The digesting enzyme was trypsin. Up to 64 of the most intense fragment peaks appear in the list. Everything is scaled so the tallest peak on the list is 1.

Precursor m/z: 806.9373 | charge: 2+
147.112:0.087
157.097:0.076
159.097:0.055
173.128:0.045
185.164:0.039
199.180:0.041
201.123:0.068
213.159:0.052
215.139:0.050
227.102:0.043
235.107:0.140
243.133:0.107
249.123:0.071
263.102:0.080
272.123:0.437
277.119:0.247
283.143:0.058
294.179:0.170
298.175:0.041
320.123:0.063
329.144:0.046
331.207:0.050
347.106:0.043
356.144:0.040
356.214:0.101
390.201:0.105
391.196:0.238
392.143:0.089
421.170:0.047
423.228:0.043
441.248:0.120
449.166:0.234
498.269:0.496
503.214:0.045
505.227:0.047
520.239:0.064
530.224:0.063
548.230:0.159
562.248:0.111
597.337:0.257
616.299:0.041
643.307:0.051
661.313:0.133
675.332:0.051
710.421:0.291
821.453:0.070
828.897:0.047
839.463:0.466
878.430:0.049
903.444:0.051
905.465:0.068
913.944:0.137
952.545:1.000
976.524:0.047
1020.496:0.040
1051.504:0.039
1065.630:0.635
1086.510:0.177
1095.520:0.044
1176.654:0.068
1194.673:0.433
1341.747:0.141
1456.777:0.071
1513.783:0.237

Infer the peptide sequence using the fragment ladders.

The 2+ precursor at m/z 806.9373 corresponds to a neutral mass of 1611.860 Da.

Series: y; read from: C-terminus; start: water plus a proton (19.018):
y1 147.112: +128.094 = K
y2 294.179: +147.067 = F
y3 441.248: +147.069 = F
y4 498.269: +57.021 = G
y5 597.337: +99.068 = V
y6 710.421: +113.084 = L/I
y7 839.463: +129.042 = E
y8 952.545: +113.082 = L/I
y9 1065.630: +113.085 = L/I
y10 1194.673: +129.043 = E
y11 1341.747: +147.074 = F
y12 1456.777: +115.030 = D
y13 1513.783: +57.006 = G
Interval from the last y ion to the full peptide (MH+): 99.08 = V

b ions read from the N-terminal end; the starting point is a proton (1.007):
b 157.097: +156.090 = a gap, perhaps R, or G + V
b 272.123: +115.026 = D
b 548.230: +276.107 = a gap, perhaps E + F
b 661.313: +113.083 = L/I
b 903.444: +242.131 = a gap, perhaps E + L/I, or K + N

Assigned peptide VGDFEILELVGFFK, theoretical mass 1611.855 Da. Telling L from I takes more than these masses.

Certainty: secure
Annotated peaks: y1 147.112, b2 157.097, int(LV-CO) 185.164, int(LV) 213.159, int(EI-CO) 215.139, int(DF-CO) 235.107, int(EI) 243.133, int(FE-CO) 249.123, int(DF) 263.102, b3 272.123, int(FE) 277.119, y2 294.179, int(GDF) 320.123, int(EIL) 356.214, int(FEI) 390.201, int(DFE) 392.143, y3 441.248, int(GDFE) 449.166, y4 498.269, int(DFEI) 505.227, a5 520.239, b5-H2O 530.224, b5 548.230, y5 597.337, b6-H2O 643.307, b6 661.313, y6 710.421, y7-H2O 821.453, y7 839.463, b8 903.444, y8 952.545, y9 1065.630, y10-H2O 1176.654, y10 1194.673, y11 1341.747, y12 1456.777, y13 1513.783